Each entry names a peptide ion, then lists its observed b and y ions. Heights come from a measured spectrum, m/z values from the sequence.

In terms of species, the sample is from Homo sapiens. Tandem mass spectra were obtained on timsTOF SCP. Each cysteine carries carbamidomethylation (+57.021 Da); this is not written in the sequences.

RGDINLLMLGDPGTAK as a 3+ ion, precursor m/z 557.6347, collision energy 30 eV
  278.646 807 = b5 2+
  319.198 86 = y3
  329.157 479 = b3
  335.188 957 = b6 2+
  376.219 371 = y4
  442.241 271 = b4
  473.272 1000 = y5
  556.284 479 = b5
  558.310 400 = y11 2+
  588.299 400 = y6
  645.320 543 = y7
  669.368 343 = b6
  757.898 64 = y15 2+
  758.404 236 = y8
  782.452 364 = b7
  889.445 322 = y9
  913.492 414 = b8

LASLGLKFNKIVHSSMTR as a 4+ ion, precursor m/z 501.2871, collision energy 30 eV
  276.167 468 = y2
  359.669 457 = y6 2+
  407.207 347 = y3
  442.266 306 = b5
  494.239 277 = y4
  529.792 347 = y9 2+
  536.829 434 = b10 2+
  581.271 1000 = y5
  586.814 283 = y10 2+
  660.348 445 = y11 2+
  711.435 185 = b13 2+
  718.330 370 = y6
  724.396 457 = y12 2+
  780.938 480 = y13 2+
  809.448 283 = y14 2+
  817.398 231 = y7
  863.987 220 = b16 2+
  865.990 237 = y15 2+
  930.483 197 = y8
  1172.620 266 = y10

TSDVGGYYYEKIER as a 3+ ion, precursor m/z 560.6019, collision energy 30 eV
  304.162 877 = y2
  417.246 508 = y3
  419.227 908 = y6 2+
  545.341 523 = y4
  582.290 461 = y8 2+
  639.312 892 = y10 2+
  674.383 354 = y5
  688.846 846 = y11 2+
  746.359 400 = y12 2+
  837.446 1000 = y6
  1000.510 308 = y7

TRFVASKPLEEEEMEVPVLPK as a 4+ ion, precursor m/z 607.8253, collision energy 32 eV
  244.166 344 = y2
  258.156 360 = b2
  277.189 360 = y5 2+
  326.723 273 = y6 2+
  357.250 885 = y3
  395.732 324 = b7 2+
  444.259 399 = b8 2+
  456.318 158 = y4
  504.293 423 = b4
  553.371 1000 = y5
  565.322 213 = b10 2+
  575.330 289 = b5
  629.843 336 = b11 2+
  652.439 375 = y6
  662.362 198 = b6
  694.364 455 = b12 2+
  758.886 182 = b13 2+
  781.482 526 = y7
  790.457 209 = b7
  824.406 324 = b14 2+
  887.510 43 = b8
  888.927 597 = b15 2+
  912.522 115 = y8
  1000.594 40 = b9

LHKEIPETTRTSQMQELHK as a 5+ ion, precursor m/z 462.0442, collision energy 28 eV
  251.150 1000 = b2
  254.648 884 = b4 2+
  284.172 174 = y2
  311.190 843 = b5 2+
  379.245 611 = b3
  397.256 331 = y3
  508.288 388 = b4
  526.298 678 = y4
  603.336 339 = b10 2+
  621.372 512 = b5
  629.322 521 = y10 2+
  654.357 785 = y5
  679.846 843 = y11 2+
  730.370 430 = y12 2+
  785.397 372 = y6
  794.891 579 = y13 2+
  843.417 174 = y14 2+

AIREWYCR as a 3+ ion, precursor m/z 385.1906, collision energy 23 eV
  335.150 494 = y2
  341.230 987 = b3
  470.272 367 = b4
  485.222 1000 = y6 2+
  498.213 583 = y3
  541.764 734 = y7 2+
  656.352 266 = b5
  684.292 874 = y4

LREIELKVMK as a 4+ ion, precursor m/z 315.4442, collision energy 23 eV
  270.192 969 = b2
  278.153 825 = y2
  377.222 1000 = y3
  399.235 660 = b3
  505.317 454 = y4

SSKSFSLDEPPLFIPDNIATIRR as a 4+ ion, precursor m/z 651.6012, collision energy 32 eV
  303.166 343 = b3
  390.198 629 = b4
  422.262 954 = y7 2+
  426.709 676 = b8 2+
  491.230 426 = b9 2+
  528.301 861 = y9 2+
  537.267 621 = b5
  545.352 343 = y4
  584.844 454 = y10 2+
  588.283 306 = b11 2+
  616.389 769 = y5
  624.299 537 = b6
  658.378 463 = y11 2+
  714.920 787 = y12 2+
  737.383 333 = b7
  763.446 648 = y13 2+
  811.972 1000 = y14 2+
  843.516 361 = y7
  852.410 546 = b8
  981.452 259 = b9
  1055.596 472 = y9

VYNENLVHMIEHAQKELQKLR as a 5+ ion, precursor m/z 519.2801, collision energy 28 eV
  263.139 650 = b2
  416.298 1000 = y3
  457.793 620 = y7 2+
  485.243 540 = b8 2+
  544.357 660 = y4
  557.341 490 = y9 2+
  620.267 560 = b5
  625.870 880 = y10 2+
  657.441 620 = y5
  746.933 440 = y12 2+
  786.483 620 = y6
  812.454 260 = y13 2+
  832.420 390 = b7
  880.983 690 = y14 2+
  914.578 240 = y7
  1113.674 360 = y9

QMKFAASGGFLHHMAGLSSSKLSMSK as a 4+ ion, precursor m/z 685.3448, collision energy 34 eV
  234.145 364 = y2
  260.106 545 = b2
  388.201 326 = b3
  390.718 621 = y7 2+
  434.234 68 = y8 2+
  439.713 917 = b9 2+
  452.217 614 = y4
  477.750 189 = y9 2+
  513.247 318 = b10 2+
  534.292 477 = y10 2+
  535.270 151 = b4
  565.301 492 = y5
  598.321 909 = y12 2+
  606.307 470 = b5
  663.841 288 = y13 2+
  706.848 470 = b13 2+
  732.371 1000 = y14 2+
  764.376 341 = b7
  780.428 386 = y7
  800.900 447 = y15 2+
  836.398 250 = b16 2+
  867.460 409 = y8
  954.492 212 = y9
  979.972 386 = b19 2+
  1023.488 409 = b20 2+
  1031.514 174 = y20 2+
  1067.033 227 = y21 2+
  1102.551 311 = y22 2+
  1124.598 333 = y11

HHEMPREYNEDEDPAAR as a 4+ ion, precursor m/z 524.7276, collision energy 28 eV
  207.627 36 = y4 2+
  246.156 236 = y2
  275.125 164 = b2
  317.193 280 = y3
  394.685 327 = b6 2+
  404.168 247 = b3
  414.246 1000 = y4
  459.206 229 = b7 2+
  529.273 160 = y5
  535.208 218 = b4
  540.738 269 = b8 2+
  597.759 287 = b9 2+
  658.315 91 = y6
  662.280 185 = b10 2+
  719.794 185 = b11 2+
  773.342 36 = y7

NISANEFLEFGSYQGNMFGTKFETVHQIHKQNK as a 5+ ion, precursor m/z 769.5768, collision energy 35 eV
  228.134 391 = b2
  261.156 696 = y2
  315.166 496 = b3
  386.203 96 = b4
  389.214 843 = y3
  516.789 600 = y8 2+
  517.309 522 = y4
  566.323 539 = y9 2+
  629.289 304 = b6
  654.368 496 = y5
  754.902 217 = y12 2+
  767.452 409 = y6
  776.357 1000 = b7
  818.950 339 = y13 2+
  869.473 487 = y14 2+
  889.441 504 = b8
  895.511 174 = y7
  897.984 557 = y15 2+
  971.518 426 = y16 2+
  1018.484 644 = b9
  1032.570 87 = y8
  1094.060 339 = y18 2+
  1122.571 122 = y19 2+

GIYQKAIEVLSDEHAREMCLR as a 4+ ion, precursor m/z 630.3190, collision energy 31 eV
  334.176 244 = b3
  452.250 493 = b8 2+
  462.235 332 = b4
  468.231 454 = y7 2+
  536.761 273 = y8 2+
  579.274 219 = y4
  590.330 98 = b5
  601.282 346 = y9 2+
  658.795 546 = y10 2+
  661.367 224 = b6
  702.311 1000 = y11 2+
  708.317 205 = y5
  758.853 634 = y12 2+
  774.451 254 = b7
  808.388 375 = y13 2+
  872.909 239 = y14 2+
  903.493 176 = b8
  929.451 210 = y15 2+
  1002.562 54 = b9
  1029.017 117 = y17 2+
  1201.557 190 = y9

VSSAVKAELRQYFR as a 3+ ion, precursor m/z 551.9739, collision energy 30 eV
  345.177 490 = b4
  385.209 531 = y5 2+
  441.751 566 = y6 2+
  443.256 482 = b9 2+
  444.245 545 = b5
  485.251 378 = y3
  506.272 490 = y7 2+
  541.791 686 = y8 2+
  605.838 364 = y9 2+
  613.309 231 = y4
  643.377 552 = b7
  655.372 587 = y10 2+
  690.891 406 = y11 2+
  734.407 1000 = y12 2+
  769.410 399 = y5
  772.420 427 = b8
  777.923 686 = y13 2+
  882.494 322 = y6
  1082.574 623 = y8